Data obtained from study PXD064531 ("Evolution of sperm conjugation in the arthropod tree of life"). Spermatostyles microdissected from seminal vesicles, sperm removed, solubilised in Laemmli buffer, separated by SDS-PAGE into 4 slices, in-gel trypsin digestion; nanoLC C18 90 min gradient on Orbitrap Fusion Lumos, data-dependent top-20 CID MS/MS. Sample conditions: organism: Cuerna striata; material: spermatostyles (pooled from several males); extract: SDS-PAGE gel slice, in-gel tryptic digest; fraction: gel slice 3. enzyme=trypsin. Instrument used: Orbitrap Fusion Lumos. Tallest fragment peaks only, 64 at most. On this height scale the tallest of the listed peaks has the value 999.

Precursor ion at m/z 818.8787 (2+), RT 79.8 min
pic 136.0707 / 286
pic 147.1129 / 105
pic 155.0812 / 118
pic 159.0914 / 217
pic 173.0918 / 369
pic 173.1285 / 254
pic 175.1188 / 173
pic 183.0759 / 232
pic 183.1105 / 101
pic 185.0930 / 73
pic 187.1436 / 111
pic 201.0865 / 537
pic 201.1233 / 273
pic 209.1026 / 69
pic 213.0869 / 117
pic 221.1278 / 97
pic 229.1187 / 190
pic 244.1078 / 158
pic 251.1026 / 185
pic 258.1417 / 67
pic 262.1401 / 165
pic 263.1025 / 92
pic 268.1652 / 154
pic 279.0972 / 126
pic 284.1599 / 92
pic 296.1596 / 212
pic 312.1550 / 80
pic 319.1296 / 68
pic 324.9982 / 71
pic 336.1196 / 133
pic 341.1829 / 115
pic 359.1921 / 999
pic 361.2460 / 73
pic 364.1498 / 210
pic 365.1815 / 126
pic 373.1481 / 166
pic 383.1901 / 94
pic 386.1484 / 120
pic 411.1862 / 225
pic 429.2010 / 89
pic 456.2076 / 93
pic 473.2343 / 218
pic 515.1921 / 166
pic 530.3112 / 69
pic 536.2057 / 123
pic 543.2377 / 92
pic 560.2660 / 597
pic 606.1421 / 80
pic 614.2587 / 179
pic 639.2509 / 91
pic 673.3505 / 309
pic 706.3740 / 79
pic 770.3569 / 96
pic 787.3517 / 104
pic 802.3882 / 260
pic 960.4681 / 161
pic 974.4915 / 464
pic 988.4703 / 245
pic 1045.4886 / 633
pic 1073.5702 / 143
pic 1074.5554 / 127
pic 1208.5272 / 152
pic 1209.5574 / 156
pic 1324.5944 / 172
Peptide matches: {"EAIDYGWEISNPDK": "99%"}
Backbone bonds with an ion: 11 of 13; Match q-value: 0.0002; Residues the ladder does not order: E1-A2, I3-D4
Fragment assignments: y1 147.1129 | y2 262.1401 | y3 359.1921 | y4 473.2343 | y5 560.2660 | y6 673.3505 | y7 802.3882 | y8 988.4703 | y9 1045.4886 | b2 201.0865 | b4 429.2010 | y3-H2O 341.1829 | y4-NH3 456.2076 | y5-NH3 543.2377 | b2-H2O 183.0759 | b3-H2O 296.1596 | b4-H2O 411.1862 | a2 173.0918 | int IS-CO 173.1285 | int IS-H2O 183.1105 | int PD-CO 185.0930 | int IS 201.1233 | int PD 213.0869 | int ID 229.1187 | int GW 244.1078 | int DY-CO 251.1026 | int DY 279.0972 | int DYG 336.1196 | int GWE 373.1481 | imm. W 159.0914